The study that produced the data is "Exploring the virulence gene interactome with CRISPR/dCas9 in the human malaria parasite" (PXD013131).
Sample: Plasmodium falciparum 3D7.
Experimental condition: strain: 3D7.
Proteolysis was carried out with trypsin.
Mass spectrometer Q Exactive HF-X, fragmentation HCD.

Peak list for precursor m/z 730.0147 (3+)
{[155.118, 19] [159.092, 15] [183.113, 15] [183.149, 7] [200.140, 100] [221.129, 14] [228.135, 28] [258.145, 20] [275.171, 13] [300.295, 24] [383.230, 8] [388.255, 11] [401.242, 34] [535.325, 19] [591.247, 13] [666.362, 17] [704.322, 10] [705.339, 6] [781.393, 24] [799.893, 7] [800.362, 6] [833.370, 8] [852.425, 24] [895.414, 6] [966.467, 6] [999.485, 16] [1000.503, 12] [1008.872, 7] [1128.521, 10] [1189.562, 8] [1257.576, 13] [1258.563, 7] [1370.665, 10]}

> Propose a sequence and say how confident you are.
NLSDMKEIEEFADMFIQK [0.99]

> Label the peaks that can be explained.
a2 200.140, b2 228.135, y2-NH3 258.145, y2 275.171, y3 388.255, y4 535.325, y5 666.362, b12^2 704.322, y6 781.393, b7-H2O 800.362, y7 852.425, y8 999.485, y9 1128.521, b10 1189.562, y10 1257.576, y11 1370.665

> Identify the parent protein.
Translocation protein SEC62 (PF3D7_1438100, Q8IL86), residues 68 to 85.

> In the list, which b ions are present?
b2, b10 and b12.

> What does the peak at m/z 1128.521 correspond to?
What appears at m/z 1128.521 is y9, namely the last 9 residues (EFADMFIQK), charge 1+.